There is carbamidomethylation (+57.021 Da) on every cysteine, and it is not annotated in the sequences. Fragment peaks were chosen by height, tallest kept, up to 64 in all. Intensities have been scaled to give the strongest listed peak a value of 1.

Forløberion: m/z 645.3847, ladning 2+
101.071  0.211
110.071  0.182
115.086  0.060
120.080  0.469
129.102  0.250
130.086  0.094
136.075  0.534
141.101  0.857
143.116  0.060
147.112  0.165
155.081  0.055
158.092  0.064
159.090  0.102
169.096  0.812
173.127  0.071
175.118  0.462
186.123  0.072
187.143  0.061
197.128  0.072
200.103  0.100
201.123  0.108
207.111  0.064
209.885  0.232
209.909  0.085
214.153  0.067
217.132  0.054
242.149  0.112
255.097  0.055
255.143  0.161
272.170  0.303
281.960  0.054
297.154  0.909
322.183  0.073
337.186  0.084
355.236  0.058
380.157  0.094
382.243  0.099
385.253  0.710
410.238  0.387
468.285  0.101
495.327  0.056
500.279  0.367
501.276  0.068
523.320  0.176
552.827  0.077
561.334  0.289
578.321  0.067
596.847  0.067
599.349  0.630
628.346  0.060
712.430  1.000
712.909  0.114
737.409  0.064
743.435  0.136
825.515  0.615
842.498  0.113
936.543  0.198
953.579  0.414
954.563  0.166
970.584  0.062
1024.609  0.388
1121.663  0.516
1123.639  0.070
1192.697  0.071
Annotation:
ion	m/z
y1 +R	175.118
y2 +P	272.170
y3 +I	385.253
y4 +D	500.279
y5 +V	599.349
y6 +L	712.430
y7 +L	825.515
y8 +Q	953.579
y9 +A	1024.609
y10 +P	1121.663
y10^2	561.334
y11 +A	1192.697
y11^2	596.847
b2 +PA	169.096
b4 +PA	337.186
b6 +QL	578.321
y1-NH3	158.092
y2-NH3	255.143
y8-NH3	936.543
y8-H2O^2	468.285
y10-NH3^2	552.827
a2	141.101
int AQ	200.103
int QL-CO	214.153
int QL	242.149
int PAQ	297.154
int PAQL	410.238
int PAQLL	523.320
immonium Q	101.071
Top candidate: PAPAQLLVDIPR 0.99
Molecular formula: C59H100N16O16; Mass error: +3.5 ppm; Bond coverage: 11 of 11; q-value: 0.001; Precursor neutral mass: 1288.755 Da

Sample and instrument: Digestion enzyme: trypsin. The data come from Q Exactive HF-X.